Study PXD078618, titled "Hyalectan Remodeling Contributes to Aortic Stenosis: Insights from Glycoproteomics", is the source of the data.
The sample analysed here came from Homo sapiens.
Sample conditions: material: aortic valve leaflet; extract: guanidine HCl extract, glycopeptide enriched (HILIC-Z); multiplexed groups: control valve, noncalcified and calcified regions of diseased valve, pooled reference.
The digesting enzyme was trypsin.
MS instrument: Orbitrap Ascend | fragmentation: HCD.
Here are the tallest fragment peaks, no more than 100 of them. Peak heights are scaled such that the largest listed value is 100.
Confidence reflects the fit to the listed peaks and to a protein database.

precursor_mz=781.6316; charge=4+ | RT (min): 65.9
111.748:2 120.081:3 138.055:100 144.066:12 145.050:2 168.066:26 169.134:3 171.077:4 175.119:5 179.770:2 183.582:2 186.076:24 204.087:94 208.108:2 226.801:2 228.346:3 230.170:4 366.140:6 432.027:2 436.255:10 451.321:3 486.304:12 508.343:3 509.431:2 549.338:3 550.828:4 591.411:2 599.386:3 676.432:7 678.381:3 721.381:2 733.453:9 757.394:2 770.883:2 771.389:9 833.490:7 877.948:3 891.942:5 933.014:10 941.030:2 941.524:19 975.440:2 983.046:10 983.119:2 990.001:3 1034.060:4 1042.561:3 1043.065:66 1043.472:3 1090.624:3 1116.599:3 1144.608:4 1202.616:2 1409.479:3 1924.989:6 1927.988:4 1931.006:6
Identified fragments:
m/z 138.055: oxonium HexNAc fragment
m/z 204.087: oxonium HexNAc
m/z 1043.065: Y1++
m/z 168.066: oxonium HexNAc-2H2O
m/z 186.076: oxonium HexNAc-H2O
m/z 941.524: Y0++
m/z 144.066: oxonium HexNAc fragment
m/z 486.304: y(4)+
m/z 436.255: b(1)+
m/z 833.490: y(7)+
m/z 366.140: oxonium HexHexNAc
m/z 175.119: y(1)+
m/z 1144.608: Y2++
m/z 678.381: b(3)+
m/z 120.081: immonium F
m/z 549.338: b(2)+
m/z 599.386: y(5)+
m/z 1090.624: y(10)+
Plausible peptides: {"[TMTpro]-MIENGSLSFLPTLR carrying about 1241 Da of N-glycan of unsettled composition": 0.90}
Measured neutral mass: 3122.497 Da